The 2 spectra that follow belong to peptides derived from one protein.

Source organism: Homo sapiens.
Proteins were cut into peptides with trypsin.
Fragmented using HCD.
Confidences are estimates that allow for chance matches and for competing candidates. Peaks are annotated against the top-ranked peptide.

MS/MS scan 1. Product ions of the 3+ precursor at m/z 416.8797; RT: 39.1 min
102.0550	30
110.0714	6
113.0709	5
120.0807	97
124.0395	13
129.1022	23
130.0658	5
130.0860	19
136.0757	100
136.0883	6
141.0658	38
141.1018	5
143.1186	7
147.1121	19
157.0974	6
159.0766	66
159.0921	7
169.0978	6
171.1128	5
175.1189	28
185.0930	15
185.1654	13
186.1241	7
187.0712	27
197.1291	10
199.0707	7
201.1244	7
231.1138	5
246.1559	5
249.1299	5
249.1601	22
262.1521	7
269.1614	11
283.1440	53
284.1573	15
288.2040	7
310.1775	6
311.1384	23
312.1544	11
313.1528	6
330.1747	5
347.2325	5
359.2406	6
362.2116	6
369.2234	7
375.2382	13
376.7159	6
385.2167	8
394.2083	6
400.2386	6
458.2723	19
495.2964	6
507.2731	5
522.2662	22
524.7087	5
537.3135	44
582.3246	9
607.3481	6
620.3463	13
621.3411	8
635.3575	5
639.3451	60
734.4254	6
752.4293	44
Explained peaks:
102.06	E immonium
120.08	F immonium
129.10	y1-H2O
130.09	y1-NH3
136.08	Y immonium
143.12	internal IG-CO
147.11	y1
159.08	a2
171.11	internal IG
187.07	b2
283.14	internal FY-CO
310.18	y2
311.14	internal FY
330.17	internal GSK[+57.0215]
376.72	y6²⁺
495.30	y3
582.32	y4
621.34	y5-H2O
639.35	y5
734.43	y6-H2O
752.43	y6
Peptide: GEFYIGSK[+57.0215]YK
ID confidence: 90%

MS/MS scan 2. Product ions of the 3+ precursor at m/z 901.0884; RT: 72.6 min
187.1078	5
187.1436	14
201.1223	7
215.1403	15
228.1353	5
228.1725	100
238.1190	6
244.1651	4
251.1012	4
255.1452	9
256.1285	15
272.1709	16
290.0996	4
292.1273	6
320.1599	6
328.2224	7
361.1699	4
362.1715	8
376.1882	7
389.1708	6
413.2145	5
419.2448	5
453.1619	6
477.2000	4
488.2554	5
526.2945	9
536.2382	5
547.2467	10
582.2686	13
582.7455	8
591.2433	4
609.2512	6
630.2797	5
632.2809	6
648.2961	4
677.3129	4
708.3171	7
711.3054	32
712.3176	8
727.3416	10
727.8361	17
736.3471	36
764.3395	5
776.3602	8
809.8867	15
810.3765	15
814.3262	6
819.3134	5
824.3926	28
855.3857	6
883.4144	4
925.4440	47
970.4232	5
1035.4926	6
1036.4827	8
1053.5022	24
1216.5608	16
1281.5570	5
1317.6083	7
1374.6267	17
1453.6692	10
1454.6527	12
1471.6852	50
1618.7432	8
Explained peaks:
187.14	internal TL-CO
215.14	internal TL
238.12	internal PGT-H2O
251.10	internal YS
255.15	y2-NH3
256.13	internal PGT
272.17	y2
290.10	internal SSD
292.13	internal YQ
320.16	b3
362.17	internal DVF
376.19	internal FDI
419.24	y3
453.16	internal YSSD
477.20	internal DVFD
547.25	internal PGTYQ
582.27	y4
591.24	b6-H2O
609.25	b6
648.30	internal PGTYQT
708.32	b7
711.31	y5
727.34	y12-H2O²⁺
727.84	y12-NH3²⁺
736.35	y12²⁺
809.89	y13²⁺
824.39	y6
855.39	b8
925.44	y7
970.42	b9
1035.49	y8-H2O
1036.48	y8-NH3
1053.50	y8
1216.56	y9
1317.61	y10
1374.63	y11
1453.67	y12-H2O
1454.65	y12-NH3
1471.69	y12
1618.74	y13
Peptide: GVYSSDVFDIFPGTYQTLEM[+31.9898]FPR
ID confidence: 90%

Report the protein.
Ceruloplasmin (CP, P00450).

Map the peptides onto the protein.
GEFYIGSKYK (771-780), GVYSSDVFDIFPGTYQTLEMFPR (1009-1031).

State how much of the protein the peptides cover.
They cover 3% of the protein, 33 of its 1065 residues.